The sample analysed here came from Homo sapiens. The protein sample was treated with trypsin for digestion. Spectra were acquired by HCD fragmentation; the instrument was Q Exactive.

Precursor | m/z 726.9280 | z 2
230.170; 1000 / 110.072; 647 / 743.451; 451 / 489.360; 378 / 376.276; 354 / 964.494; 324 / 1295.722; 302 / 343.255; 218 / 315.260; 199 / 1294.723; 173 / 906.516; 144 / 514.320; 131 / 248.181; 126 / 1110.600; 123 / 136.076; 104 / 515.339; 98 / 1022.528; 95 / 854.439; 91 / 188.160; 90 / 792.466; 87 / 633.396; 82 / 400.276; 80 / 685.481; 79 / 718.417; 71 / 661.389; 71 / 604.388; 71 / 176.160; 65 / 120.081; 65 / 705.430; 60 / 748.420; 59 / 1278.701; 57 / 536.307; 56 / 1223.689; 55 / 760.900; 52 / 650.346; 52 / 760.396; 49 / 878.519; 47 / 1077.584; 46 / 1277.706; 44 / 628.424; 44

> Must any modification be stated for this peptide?
Reportable modification: yes; a TMT 6/10/11-plex tag on the N-terminus and a TMT 6/10/11-plex tag on K9.

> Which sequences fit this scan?
(+229.16)-IGNFSTDIK(+229.16)
Match probability: 0.99

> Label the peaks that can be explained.
120.081: immonium F
230.170: whole tag
315.260: a1+
343.255: b1+
376.276: y1+
400.276: b2+
489.360: y2+
514.320: b3+
604.388: y3+
633.396: a4+
661.389: b4+
705.430: y4+
718.417: prec-NH3++
748.420: b5+
792.466: y5+
964.494: b7+
1077.584: b8+
1110.600: y8+
Probably mixed in: (+229.16)-LTALDYHNPAGFNC(+57.02)K(+229.16) (3+, m/z 727.05): b3+ 515.339, y2+ 536.307, b4+ 628.424, y3+ 650.346, b5+ 743.451, y5+ 854.439, b6+ 906.516, y7+ 1022.528